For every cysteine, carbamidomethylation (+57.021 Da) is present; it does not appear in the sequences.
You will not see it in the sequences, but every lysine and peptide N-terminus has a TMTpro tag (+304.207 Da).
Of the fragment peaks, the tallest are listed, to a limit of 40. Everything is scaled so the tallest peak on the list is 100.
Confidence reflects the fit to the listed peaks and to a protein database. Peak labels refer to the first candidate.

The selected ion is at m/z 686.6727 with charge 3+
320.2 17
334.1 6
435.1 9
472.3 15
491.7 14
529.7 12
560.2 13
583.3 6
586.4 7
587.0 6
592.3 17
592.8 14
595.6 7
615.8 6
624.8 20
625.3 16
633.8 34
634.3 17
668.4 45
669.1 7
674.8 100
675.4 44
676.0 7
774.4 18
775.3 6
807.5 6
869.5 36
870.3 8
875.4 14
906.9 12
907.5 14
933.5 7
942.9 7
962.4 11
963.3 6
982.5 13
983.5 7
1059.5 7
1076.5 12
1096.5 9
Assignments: y5+ (560.2), y6+ (675.4), y7+ (774.4), y8+ (875.4), y9+ (962.4), y10+ (1076.5), b6+ (869.5), b7+ (982.5), b7++ (491.7), b8+ (1096.5), b9++ (592.3), b13++ (807.5), b15++ (906.9), b16++ (942.9), y10-NH3+ (1059.5), y10-H2O++ (529.7), y11-H2O++ (586.4), b9-H2O++ (583.3), b10-H2O++ (633.8), b16-H2O++ (933.5), y7+ iso1 (775.3), b6+ iso1 (870.3), y9+ iso1 (963.3), b7+ iso1 (983.5)
Best candidate: YAGSGEINSTVDDQAAR (0.90)
Modifications: only the fixed ones | Chemical formula: C79[13C]7H137N23[15N]2O33 | Calculated mass: 2056.9986 Da | Mass error: -1.1 ppm | Explained intensity: 52% | Bond coverage: 10 of 16 | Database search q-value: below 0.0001

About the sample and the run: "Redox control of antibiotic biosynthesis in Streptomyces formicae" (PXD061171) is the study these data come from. The sample was obtained from Streptomyces formicae. Sample conditions: material: whole-cell biomass; medium: SFM agar; time: 5 days growth. The proteins had been digested by trypsin. Instrument: Orbitrap Eclipse (fragmentation by CID). The fragment scans are low resolution (about ±0.5 m/z).